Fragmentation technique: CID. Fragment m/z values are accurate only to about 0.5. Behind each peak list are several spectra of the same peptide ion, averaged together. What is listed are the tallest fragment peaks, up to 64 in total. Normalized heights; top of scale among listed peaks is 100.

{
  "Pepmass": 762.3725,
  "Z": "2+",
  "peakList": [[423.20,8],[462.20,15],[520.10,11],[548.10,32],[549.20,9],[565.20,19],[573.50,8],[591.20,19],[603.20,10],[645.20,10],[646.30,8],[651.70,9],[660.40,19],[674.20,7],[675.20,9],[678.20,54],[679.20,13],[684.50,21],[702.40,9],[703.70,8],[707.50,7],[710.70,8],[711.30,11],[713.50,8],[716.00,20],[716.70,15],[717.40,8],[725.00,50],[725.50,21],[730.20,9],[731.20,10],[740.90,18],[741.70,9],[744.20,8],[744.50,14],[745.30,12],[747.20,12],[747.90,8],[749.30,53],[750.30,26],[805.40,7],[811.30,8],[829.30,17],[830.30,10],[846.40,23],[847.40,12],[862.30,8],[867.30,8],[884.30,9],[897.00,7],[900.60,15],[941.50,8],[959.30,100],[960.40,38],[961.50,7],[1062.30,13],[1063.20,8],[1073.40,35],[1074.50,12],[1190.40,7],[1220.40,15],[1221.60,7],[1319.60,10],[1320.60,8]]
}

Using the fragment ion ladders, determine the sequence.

Neutral mass 1522.730 Da (precursor m/z 762.3725, 2+).

From a start of water plus a proton (19.018), the y ions read from the C-terminal end:
y ion 462.20: +443.18 = residues left unassigned
y ion 591.20: +129.00 = E
y ion 678.20: +87.00 = S
y ion 749.30: +71.10 = A
y ion 862.30: +113.00 = L/I
y ion 959.30: +97.00 = P
y ion 1073.40: +114.10 = N
y ion 1220.40: +147.00 = F
From the end of the y ladder to the whole peptide (MH+): 303.34 = possibly F + R, or M(+15.99) + R

Reading the b ions from the N-terminus, with a proton (1.007) as the start:
b ion 565.20: +564.19 = residues left unassigned
b ion 846.40: +281.20 = residues left unassigned
b ion 1062.30: +215.90 = possibly C + L/I, or D + T, or E + S
b ion 1190.40: +128.10 = K/Q
b ion 1319.60: +129.20 = E
From the last b ion to the whole peptide (MH+, less water): 186.13 = possibly W, or A + D, or E + G, or S + V

Putting the steps together: [303.34]FNPLASE(K/Q)E[186.13]. This is not a full sequence. L stands for leucine or isoleucine, which have the same mass.

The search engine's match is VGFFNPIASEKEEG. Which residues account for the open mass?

303.34 Da is VGF, whose residues add up to 303.158.
186.13 Da is EG, whose residues add up to 186.064.
Calculated mass 1522.730 Da; observed 1522.730 Da.

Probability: 99%
Peaks accounted for:
- y4, 462.20
- y5 +E, 591.20
- y6 +S, 678.20
- y7 +A, 749.30
- y8 +I, 862.30
- y9 +P, 959.30
- y10 +N, 1073.40
- y11 +F, 1220.40
- y12^2 +F, 684.50
- b5, 565.20
- b8 +PIA, 846.40
- b10 +SE, 1062.30
- b11 +K, 1190.40
- b12 +E, 1319.60
- b13^2 +E, 725.00
- y7-H2O, 731.20
- b5-NH3, 548.10
- b6-NH3, 645.20
- b8-NH3, 829.30
- a4, 423.20
- b5-NH3 13C, 549.20
- y6 13C, 679.20
- y7 13C, 750.30
- b8-NH3 13C, 830.30
- b8 13C, 847.40
- y9 13C, 960.40
- b10 13C, 1063.20
- y10 13C, 1074.50
- y11 13C, 1221.60
- b12 13C, 1320.60